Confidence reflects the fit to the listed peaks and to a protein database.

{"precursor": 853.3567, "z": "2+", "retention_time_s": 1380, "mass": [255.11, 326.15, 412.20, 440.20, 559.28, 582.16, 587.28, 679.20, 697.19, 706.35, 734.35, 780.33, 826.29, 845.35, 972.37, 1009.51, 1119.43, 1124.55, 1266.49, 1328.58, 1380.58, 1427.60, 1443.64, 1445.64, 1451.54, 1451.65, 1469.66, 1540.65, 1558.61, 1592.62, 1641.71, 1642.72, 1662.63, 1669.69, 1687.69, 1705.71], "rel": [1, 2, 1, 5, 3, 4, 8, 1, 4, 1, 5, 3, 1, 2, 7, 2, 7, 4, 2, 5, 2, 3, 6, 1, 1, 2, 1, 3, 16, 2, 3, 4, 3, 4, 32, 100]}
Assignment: [Delta:H(2)C(2)]-IDANFFKFDGM[Oxidation]DDE (0.55); or none of these (0.45)
Neutral mass: 1704.699 Da
Annotated peaks: 559.28 -> a5, 582.16 -> y5, 587.28 -> b5, 697.19 -> y6, 706.35 -> a6, 734.35 -> b6, 972.37 -> y8, 1009.51 -> b8, 1119.43 -> y9, 1124.55 -> b9, 1266.49 -> y10, 1328.58 -> b11, 1443.64 -> b12, 1540.65 -> b13-H2O, 1705.71 -> parent

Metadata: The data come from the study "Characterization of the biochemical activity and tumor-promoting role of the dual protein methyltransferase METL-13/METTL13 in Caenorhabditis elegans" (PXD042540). The sample was prepared from Caenorhabditis elegans. The study tests whether the C. elegans METTL13 ortholog METL-13 methylates elongation factor EEF-1A at the N-terminal G2 and at K55, as the human enzyme does. EEF-1A was enriched from wild-type and metl-13(tm6870) mutant worm extracts, and its methylation was measured by LC-MS/MS. Proteins were proteolysed with Glu-C.